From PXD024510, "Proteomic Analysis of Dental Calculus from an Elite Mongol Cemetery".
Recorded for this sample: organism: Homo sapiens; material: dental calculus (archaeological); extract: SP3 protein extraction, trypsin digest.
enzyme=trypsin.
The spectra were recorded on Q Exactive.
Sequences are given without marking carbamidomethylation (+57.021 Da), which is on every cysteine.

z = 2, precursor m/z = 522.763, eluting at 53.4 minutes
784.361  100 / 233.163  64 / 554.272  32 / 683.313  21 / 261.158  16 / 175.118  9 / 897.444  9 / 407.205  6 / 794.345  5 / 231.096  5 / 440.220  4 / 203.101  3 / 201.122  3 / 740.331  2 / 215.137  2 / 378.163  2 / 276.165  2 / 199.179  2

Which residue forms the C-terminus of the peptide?
R (arginine).

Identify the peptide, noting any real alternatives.
FLTEFMTR
How sure: 0.99

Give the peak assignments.
175.12 (y1), 203.10 (TE-CO internal), 215.14 (LT internal), 231.10 (TE internal), 233.16 (a2), 261.16 (b2), 276.17 (y2), 378.16 (TEF internal), 407.21 (y3), 440.22 (y7-H2O++), 554.27 (y4), 683.31 (y5), 784.36 (y6), 897.44 (y7)

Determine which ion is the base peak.
The identity of the m/z 784.361 peak is y6: the last 6 residues (TEFMTR), charge 1+.

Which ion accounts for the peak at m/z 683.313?
You are looking at y5 at m/z 683.313, which corresponds to the last 5 residues (EFMTR), charge 1+.

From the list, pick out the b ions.
b2.